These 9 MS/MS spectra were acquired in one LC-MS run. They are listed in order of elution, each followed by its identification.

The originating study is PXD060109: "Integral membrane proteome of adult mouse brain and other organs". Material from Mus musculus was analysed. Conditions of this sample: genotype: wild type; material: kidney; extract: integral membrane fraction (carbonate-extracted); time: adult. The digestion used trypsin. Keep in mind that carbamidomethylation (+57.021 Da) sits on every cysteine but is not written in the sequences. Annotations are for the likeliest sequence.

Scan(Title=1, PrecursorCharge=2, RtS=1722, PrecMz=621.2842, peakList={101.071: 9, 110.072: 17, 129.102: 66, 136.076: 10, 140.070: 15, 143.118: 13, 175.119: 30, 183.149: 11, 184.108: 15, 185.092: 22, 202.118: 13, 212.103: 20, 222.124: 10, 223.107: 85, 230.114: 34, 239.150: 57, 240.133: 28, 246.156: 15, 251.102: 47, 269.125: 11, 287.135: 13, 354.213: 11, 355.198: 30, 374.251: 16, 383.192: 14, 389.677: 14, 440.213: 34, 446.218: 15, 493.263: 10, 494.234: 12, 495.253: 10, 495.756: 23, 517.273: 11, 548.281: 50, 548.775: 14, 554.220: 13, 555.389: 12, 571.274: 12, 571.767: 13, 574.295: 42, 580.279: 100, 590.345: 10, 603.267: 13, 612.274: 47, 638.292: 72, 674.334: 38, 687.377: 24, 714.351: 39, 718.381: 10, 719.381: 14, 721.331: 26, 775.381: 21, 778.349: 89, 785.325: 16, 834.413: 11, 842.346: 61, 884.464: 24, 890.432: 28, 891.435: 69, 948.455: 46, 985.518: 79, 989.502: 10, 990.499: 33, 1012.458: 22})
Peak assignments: y1 +R at 175.119 | y2 +A at 246.156 | y4 +TM[Oxidation] at 494.234 | y6 +GS at 638.292 | y7 +M[Oxidation] at 785.325 | y8 +G at 842.346 | y10 +GL at 1012.458 | b2 +QT at 230.114 | b3 +G at 287.135 | y5-CH4SO at 517.273 | y6-CH4SO at 574.295 | y7-CH4SO at 721.331 | y8-CH4SO at 778.349 | y9-CH4SO at 891.435 | y10-CH4SO at 948.455 | b2-H2O at 212.103 | b3-H2O at 269.125 | b4-NH3 at 383.192 | b5-NH3 at 440.213 | a1 at 101.071 | a2 at 202.118 | prec-H2O++ at 612.274
Best hit: QTGLGM[Oxidation]GSTM[Oxidation]AR - confident, 99%
Explained intensity: 39% | From protein: Solute carrier family 22 member 6 (Slc22a6, Q8VC69) | Residues the ladder does not order: Q1-T2, G7-S8, T9-M10
Probable co-eluting peptide: QKPITPETAEK/2 at m/z 621.34, with b3 at 354.213 | y6 at 674.334 | y7 at 775.381 | y9 at 985.518

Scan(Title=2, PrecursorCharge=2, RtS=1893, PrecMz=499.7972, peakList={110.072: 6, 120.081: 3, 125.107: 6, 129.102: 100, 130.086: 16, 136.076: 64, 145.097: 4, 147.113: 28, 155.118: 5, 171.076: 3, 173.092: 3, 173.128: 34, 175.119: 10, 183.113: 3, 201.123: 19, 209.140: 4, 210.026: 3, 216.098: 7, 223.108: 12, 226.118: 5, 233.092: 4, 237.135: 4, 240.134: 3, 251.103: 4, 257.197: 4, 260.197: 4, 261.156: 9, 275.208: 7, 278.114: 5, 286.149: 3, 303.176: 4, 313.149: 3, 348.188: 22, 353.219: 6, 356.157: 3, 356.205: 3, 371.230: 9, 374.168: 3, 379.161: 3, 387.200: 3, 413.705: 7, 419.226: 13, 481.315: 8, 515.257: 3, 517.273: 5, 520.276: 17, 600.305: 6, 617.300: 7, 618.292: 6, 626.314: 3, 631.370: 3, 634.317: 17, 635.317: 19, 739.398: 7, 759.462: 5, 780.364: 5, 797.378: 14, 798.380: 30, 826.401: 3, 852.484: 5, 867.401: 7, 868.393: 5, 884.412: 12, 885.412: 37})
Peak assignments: y1 +K at 147.113 | y2 +L at 260.197 | y5 +EEI at 631.370 | y6 +K at 759.462 | b2 +[Gln->pyro-Glu]-QK at 240.134 | b5 +KEE at 626.314 | b6 +I at 739.398 | b7 +L at 852.484 | y1-H2O at 129.102 | y1-NH3 at 130.086 | y6-H2O++ at 371.230 | b2-NH3 at 223.108
Best hit: [Gln->pyro-Glu]-QKKEEILK - probable, 90%
Explained intensity: 28% | Residues the ladder does not order: Q1-K2
Probable co-eluting peptide: LSYNTASNK/2 at m/z 499.25, with b2 at 201.123 | y2 at 261.156 | y3 at 348.188 | y4 at 419.226 | y5 at 520.276 | y6 at 634.317 | y7 at 797.378 | y8 at 884.412

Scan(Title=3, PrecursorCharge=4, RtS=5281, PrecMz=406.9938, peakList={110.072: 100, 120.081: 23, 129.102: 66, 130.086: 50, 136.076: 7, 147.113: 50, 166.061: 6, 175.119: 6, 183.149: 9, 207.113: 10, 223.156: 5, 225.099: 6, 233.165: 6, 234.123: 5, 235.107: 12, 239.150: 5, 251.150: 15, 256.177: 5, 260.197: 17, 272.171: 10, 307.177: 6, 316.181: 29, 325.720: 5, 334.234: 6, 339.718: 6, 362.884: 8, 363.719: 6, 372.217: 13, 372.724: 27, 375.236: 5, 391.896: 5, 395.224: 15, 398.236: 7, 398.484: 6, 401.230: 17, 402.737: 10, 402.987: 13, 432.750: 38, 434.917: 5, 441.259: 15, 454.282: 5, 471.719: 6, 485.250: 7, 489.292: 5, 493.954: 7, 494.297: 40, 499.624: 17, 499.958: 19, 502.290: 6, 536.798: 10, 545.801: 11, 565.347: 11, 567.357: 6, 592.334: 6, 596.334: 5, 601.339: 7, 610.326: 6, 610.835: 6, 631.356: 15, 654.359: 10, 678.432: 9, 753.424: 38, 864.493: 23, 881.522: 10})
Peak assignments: y1 +K at 147.113 | y2 +L at 260.197 | y4 +SF at 494.297 | y5 +H at 631.356 | y5++ at 316.181 | y6++ +L at 372.724 | y13+++ at 499.624 | b8 at 881.522 | b8++ at 441.259 | y1-H2O at 129.102 | y1-NH3 at 130.086 | y5-H2O++ at 307.177 | y6-H2O++ at 363.719 | b5-NH3 at 565.347 | b6-NH3 at 678.432 | b6-NH3++ at 339.718 | b7-NH3++ at 375.236 | b8-NH3 at 864.493 | b8-NH3++ at 432.750 | b9-NH3++ at 489.292 | b11-NH3++ at 601.339 | prec-NH3++++ at 402.737 | internal-SF-CO at 207.113 | internal-LH-CO at 223.156 | internal-HS at 225.099 | internal-SF at 235.107 | internal-LH at 251.150 | internal-VR at 256.177 | internal-LHSF at 485.250 | H immonium at 110.072 | F immonium at 120.081 | prec-NH3++++ M+1 at 402.987 | y13+++ M+1 at 499.958
Best hit: KVRPTLADLHSFLK - probable, 90%
Explained intensity: 72% | From protein: Solute carrier family 12 member 3 (Slc12a3, P59158) | Residues the ladder does not order: V2-D8, S11-F12

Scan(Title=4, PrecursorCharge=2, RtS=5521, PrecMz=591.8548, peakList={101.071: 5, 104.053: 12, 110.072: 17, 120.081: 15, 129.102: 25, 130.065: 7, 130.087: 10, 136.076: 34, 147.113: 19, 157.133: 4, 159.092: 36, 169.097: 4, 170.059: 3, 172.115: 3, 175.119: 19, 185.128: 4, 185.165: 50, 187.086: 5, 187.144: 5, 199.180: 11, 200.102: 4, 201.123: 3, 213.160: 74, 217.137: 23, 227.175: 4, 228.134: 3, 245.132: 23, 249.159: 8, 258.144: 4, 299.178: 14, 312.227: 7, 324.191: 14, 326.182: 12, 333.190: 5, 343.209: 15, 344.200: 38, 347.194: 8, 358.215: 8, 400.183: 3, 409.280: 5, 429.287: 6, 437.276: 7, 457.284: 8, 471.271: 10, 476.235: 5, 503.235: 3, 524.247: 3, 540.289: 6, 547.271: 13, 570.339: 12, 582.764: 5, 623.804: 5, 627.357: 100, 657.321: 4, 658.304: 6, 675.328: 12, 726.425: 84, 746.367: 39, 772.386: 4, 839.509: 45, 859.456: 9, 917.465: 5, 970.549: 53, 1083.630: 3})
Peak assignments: y1 +R at 175.119 | y3 +PA at 343.209 | y4 +Q at 471.271 | y5 +V at 570.339 | y6 +G at 627.357 | y7 +V at 726.425 | y8 +L at 839.509 | y9 +M at 970.549 | y10 +L at 1083.630 | b2 +VL at 213.160 | b3 +M at 344.200 | b4 +L at 457.284 | y3-NH3 at 326.182 | a2 at 185.165 | a4 at 429.287 | internal-PA at 169.097 | internal-LM-CO at 217.137 | internal-VQ at 228.134 | internal-LM at 245.132 | internal-LML at 358.215 | Q immonium at 101.071 | M immonium at 104.053
Best hit: VLMLVGVQPAR - confident, 99%
Explained intensity: 60% | From protein: Na(+)/dicarboxylate cotransporter 3 (Slc13a3, Q91Y63) | Residues the ladder does not order: P9-A10

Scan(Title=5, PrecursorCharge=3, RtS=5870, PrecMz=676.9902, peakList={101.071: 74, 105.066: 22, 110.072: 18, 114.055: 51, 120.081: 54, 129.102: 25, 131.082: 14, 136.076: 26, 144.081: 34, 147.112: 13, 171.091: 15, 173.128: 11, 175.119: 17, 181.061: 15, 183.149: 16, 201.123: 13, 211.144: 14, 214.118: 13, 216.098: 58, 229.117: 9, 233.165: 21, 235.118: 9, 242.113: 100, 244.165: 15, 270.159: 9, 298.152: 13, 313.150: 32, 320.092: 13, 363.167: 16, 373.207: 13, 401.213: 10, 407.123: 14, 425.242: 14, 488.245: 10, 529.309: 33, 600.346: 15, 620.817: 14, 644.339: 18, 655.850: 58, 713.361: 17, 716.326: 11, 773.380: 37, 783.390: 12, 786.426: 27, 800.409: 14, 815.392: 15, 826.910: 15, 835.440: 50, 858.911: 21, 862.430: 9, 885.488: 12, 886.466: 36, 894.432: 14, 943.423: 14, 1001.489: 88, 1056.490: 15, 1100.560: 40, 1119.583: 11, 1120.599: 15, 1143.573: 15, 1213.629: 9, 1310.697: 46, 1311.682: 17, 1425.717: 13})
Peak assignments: y1 +K at 147.112 | y2 +P at 244.165 | y4 +ER at 529.309 | y5 +D at 644.339 | y6 +E at 773.380 | y7 +I at 886.466 | y8 +D at 1001.489 | y9 +V at 1100.560 | y10 +L at 1213.629 | y11 +P at 1310.697 | y11++ at 655.850 | y12 +D at 1425.717 | y12++ at 713.361 | y14++ +GM[Oxidation] at 815.392 | y15++ +S at 858.911 | y16++ +A at 894.432 | b1 +[Acetyl]-A at 114.055 | b2 +Q at 242.113 | b3 +A at 313.150 | y1-H2O at 129.102 | y14-CH4SO++ at 783.390 | y15-CH4SO++ at 826.910 | y16-CH4SO++ at 862.430 | a2 at 214.118 | internal-PL-CO at 183.149 | internal-DI-CO at 201.123 | internal-PL at 211.144 | internal-ASG at 216.098 | internal-DI at 229.117 | internal-GM[Oxidation]D at 320.092 | internal-SGM[Oxidation]D at 407.123 | internal-DPLV at 425.242 | Q immonium at 101.071
Best hit: [Acetyl]-AQASGM[Oxidation]DPLVDIEDERPK - confident, 99%
Explained intensity: 63% | From protein: Sodium-dependent neutral amino acid transporter B(0)AT3 (Slc6a18, O88576) | Residues the ladder does not order: G5-M6, E15-R16

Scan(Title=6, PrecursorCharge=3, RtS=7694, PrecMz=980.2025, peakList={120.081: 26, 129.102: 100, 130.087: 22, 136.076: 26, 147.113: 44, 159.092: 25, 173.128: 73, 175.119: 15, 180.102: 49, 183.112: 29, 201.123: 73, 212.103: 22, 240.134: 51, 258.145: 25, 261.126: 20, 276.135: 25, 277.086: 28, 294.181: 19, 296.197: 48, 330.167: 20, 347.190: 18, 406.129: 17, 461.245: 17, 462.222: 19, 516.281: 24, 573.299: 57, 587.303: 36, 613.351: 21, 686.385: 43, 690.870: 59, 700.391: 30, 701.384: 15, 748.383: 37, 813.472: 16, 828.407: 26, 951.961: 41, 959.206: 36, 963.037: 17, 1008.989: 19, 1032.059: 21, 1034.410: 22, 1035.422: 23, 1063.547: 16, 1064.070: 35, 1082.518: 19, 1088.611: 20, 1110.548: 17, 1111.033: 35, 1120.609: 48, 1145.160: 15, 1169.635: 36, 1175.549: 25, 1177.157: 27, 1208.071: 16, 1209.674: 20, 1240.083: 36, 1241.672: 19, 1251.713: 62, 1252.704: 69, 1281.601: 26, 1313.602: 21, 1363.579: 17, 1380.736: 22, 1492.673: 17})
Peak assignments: y1 +K at 147.113 | y6 at 516.281 | y7 +G at 573.299 | y8 +L at 686.385 | y14 at 1251.713 | b2 +TV at 201.123 | b3 +E at 330.167 | b5 +KE at 587.303 | b6 +I at 700.391 | b7 +L at 813.472 | y1-H2O at 129.102 | y1-NH3 at 130.087 | b2-H2O at 183.112 | a2 at 173.128
Best hit: TVEKEILSDINGIM[Oxidation]KPGLNAILGPTGGGK - probable, 90%
Explained intensity: 32% | From protein: Broad substrate specificity ATP-binding cassette transporter ABCG2 (Abcg2, Q7TMS5) | Residues the ladder does not order: T1-V2, K4-E5, S8-K15, P16-I21, P24-G28
Probable co-eluting peptide: VTLM[Oxidation]EEGFNPTVIKDTLYFM[Oxidation]DDAEK/3 at m/z 980.13, with y3 at 347.190 | b4 at 461.245 | y4 at 462.222 | y8 at 1034.410 | y11 at 1363.579

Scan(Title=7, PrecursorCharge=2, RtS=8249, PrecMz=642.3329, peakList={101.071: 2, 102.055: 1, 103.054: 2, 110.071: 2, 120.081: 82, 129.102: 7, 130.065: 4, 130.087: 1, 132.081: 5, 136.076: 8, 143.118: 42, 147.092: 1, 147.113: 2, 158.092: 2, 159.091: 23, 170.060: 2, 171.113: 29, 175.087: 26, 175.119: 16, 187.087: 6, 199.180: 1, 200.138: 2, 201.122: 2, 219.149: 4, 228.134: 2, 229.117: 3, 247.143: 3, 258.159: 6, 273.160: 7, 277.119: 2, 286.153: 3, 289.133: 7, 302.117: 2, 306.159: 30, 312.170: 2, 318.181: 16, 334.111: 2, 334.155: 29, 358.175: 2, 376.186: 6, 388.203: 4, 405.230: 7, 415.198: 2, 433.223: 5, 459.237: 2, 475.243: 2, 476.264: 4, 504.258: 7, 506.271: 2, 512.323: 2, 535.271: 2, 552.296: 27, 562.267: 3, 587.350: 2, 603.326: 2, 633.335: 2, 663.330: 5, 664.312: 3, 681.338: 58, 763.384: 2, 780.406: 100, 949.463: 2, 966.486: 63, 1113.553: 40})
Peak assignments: y1 +R at 175.119 | y2 +M at 306.159 | y3 +V at 405.230 | y4 +F at 552.296 | y5 +E at 681.338 | y6 +V at 780.406 | y7 +W at 966.486 | y8 +F at 1113.553 | b2 +AV at 171.113 | b3 +F at 318.181 | b4 +W at 504.258 | b5 +V at 603.326 | y1-NH3 at 158.092 | y2-NH3 at 289.133 | y3-NH3 at 388.203 | y4-NH3 at 535.271 | y5-H2O at 663.330 | y5-NH3 at 664.312 | y6-NH3 at 763.384 | y7-NH3 at 949.463 | a2 at 143.118 | a4 at 476.264 | internal-VE-CO at 201.122 | internal-VF-CO at 219.149 | internal-VE at 229.117 | internal-VF at 247.143 | internal-WV-CO at 258.159 | internal-EF at 277.119 | internal-WV at 286.153 | internal-FW at 334.155 | internal-VEF-H2O at 358.175 | internal-VEF at 376.186 | internal-WVE at 415.198 | internal-VFW at 433.223 | internal-FWVE at 562.267 | E immonium at 102.055 | F immonium at 120.081 | W immonium at 159.091
Best hit: AVFWVEFVMR - confident, 99%
Explained intensity: 87% | Residues the ladder does not order: A1-V2

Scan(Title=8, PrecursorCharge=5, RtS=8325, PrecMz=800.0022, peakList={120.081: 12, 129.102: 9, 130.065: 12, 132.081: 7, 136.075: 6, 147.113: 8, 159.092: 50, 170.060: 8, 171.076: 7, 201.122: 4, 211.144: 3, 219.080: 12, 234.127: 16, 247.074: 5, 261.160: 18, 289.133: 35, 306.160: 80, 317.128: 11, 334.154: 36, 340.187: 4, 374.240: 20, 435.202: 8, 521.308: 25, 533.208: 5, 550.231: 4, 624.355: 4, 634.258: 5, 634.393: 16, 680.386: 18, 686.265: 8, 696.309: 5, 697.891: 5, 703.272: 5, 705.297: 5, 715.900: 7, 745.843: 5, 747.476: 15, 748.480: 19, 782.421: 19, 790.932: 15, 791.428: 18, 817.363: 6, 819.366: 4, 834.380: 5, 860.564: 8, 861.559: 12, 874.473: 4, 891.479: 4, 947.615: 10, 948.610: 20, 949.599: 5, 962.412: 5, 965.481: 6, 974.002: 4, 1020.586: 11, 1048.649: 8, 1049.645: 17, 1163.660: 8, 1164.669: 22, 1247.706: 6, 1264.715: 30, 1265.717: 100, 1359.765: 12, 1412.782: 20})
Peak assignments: y1 +K at 147.113 | y3 +NL at 374.240 | y9 at 1020.586 | y12 +PLE at 1359.765 | y12++ at 680.386 | y13++ +A at 715.900 | y17++ at 974.002 | b2 +DM at 247.074 | b16++ at 819.366 | y1-H2O at 129.102 | y13-H2O at 1412.782 | y17-NH3++ at 965.481 | b14-H2O++ at 696.309 | b15-H2O++ at 745.843 | a2 at 219.080 | internal-PLE at 340.187 | W immonium at 159.092
Best hit: DMGDQPSGHQAIATVEISIVENSWAPLEPVHLAENLK - probable, 90%
Explained intensity: 22% | From protein: Cadherin-16 (Cdh16, O88338) | Residues the ladder does not order: D1-M2, G3-E16, I17-V20, E21-W24, P26-E28, P29-E34, N35-L36
Probable co-eluting peptide: WFTDTSIILFLNK/2 at m/z 799.44, with b2 at 334.154 | b3 at 435.202 | y4 at 521.308 | b4 at 550.231 | y5 at 634.393 | y6 at 747.476 | y7 at 860.564 | y10 at 1163.660 | y11 at 1264.715

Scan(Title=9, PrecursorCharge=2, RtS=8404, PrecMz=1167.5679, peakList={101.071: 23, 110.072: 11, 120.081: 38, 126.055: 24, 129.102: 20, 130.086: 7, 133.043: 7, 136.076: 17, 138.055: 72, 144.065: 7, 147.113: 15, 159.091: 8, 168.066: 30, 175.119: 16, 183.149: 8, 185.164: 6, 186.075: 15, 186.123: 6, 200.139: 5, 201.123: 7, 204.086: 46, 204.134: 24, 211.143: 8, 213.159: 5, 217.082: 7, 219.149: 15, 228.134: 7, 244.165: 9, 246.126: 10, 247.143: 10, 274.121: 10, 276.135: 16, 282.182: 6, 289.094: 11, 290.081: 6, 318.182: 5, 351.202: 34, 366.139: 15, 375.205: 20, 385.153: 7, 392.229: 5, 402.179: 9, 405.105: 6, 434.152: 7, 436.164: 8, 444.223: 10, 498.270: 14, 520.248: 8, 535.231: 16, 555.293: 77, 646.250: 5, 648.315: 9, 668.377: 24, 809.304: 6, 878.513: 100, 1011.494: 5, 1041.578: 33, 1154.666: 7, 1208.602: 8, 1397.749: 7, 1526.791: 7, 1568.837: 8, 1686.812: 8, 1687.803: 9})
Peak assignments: y1 +K at 147.113 | y2 +G at 204.134 | y3 +F at 351.202 | y4 +F at 498.270 | y5 +G at 555.293 | y6 +I at 668.377 | y8 +PL at 878.513 | y9 +Y at 1041.578 | y10 +L at 1154.666 | y12 +DQ at 1397.749 | y13 +E at 1526.791 | y14 +C at 1686.812 | b2 +VF at 247.143 | b3 +Q at 375.205 | b4 +C at 535.231 | b5 +L at 648.315 | y1-H2O at 129.102 | y1-NH3 at 130.086 | y2-H2O at 186.123 | a2 at 219.149 | internal-PL-CO at 183.149 | internal-PL at 211.143 | internal-CL-CO at 246.126 | internal-CL at 274.121 | internal-FQ at 276.135 | internal-QC at 289.094 | internal-CE at 290.081 | internal-IGF at 318.182 | internal-QCL at 402.179 | internal-CED at 405.105 | internal-CLC at 434.152 | internal-FQC at 436.164 | Q immonium at 101.071 | F immonium at 120.081 | C(cam) immonium at 133.043 | Y immonium at 136.076 | y14 M+1 at 1687.803
Best hit: VFQCLCEDQLYPLIGFFGK - confident, 99%
Explained intensity: 64% | From protein: Solute carrier family 12 member 3 (Slc12a3, P59158) | Residues the ladder does not order: V1-F2, D8-Q9, P12-L13